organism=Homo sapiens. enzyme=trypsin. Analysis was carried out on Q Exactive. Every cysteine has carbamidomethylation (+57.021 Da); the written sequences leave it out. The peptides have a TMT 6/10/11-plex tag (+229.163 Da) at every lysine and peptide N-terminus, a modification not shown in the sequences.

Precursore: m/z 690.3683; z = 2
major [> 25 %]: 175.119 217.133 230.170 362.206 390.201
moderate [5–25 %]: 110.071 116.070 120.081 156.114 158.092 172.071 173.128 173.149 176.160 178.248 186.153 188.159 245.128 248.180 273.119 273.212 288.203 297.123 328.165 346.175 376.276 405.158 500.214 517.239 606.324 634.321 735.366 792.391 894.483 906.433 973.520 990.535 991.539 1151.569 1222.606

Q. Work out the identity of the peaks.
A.
m/z 230.170: tag ion
m/z 362.206: a1
m/z 390.201: b1
m/z 175.119: y1
m/z 906.433: b6
m/z 346.175: internal PFT
m/z 158.092: y1-NH3
m/z 634.321: b3
m/z 606.324: a3
m/z 273.119: internal TGN
m/z 120.081: imm(F)
m/z 792.391: b5
m/z 517.239: internal PFTGN
m/z 328.165: internal PFT-H2O
m/z 990.535: y9
m/z 288.203: y2
m/z 735.366: b4

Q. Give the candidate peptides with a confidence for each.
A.
1. CPFTGNVSIR, probability 99%

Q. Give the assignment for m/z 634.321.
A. The signal at m/z 634.321 corresponds to b3, namely the first 3 residues (CPF), charge 1+.

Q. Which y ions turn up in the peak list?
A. y1, y2 and y9.

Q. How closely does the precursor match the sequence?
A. Against the calculated m/z of 690.3688, the error is -0.7 ppm.